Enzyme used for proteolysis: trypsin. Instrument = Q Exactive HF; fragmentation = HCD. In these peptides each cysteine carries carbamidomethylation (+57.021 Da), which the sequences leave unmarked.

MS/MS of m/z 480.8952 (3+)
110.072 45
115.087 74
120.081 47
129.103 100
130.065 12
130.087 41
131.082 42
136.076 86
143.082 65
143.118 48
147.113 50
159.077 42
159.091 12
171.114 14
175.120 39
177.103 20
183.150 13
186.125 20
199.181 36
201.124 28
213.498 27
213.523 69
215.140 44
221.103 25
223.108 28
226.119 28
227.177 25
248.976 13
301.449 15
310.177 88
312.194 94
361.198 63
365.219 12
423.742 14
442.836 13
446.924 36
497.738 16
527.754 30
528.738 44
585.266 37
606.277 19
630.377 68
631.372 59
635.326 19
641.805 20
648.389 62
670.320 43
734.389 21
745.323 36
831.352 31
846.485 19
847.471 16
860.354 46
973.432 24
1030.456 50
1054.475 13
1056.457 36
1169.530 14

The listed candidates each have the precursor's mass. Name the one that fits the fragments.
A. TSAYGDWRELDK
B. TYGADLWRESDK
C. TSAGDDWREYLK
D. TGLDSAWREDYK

It's D: TGLDSAWREDYK. Matching the b and y ions to the spectrum gives 2 for A, 2 for B, 2 for C and 8 for D.

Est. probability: 99%
Peaks accounted for: 147.113 = y_1, 310.177 = y_2, 527.754 = y_8^2, 1169.530 = y_9, 585.266 = y_9^2, 641.805 = y_10^2, 670.320 = y_11^2, 159.077 = b_2, 129.103 = y_1-H2O, 130.087 = y_1-NH3, 131.082 = a_2, 136.076 = imm Y, 159.091 = imm W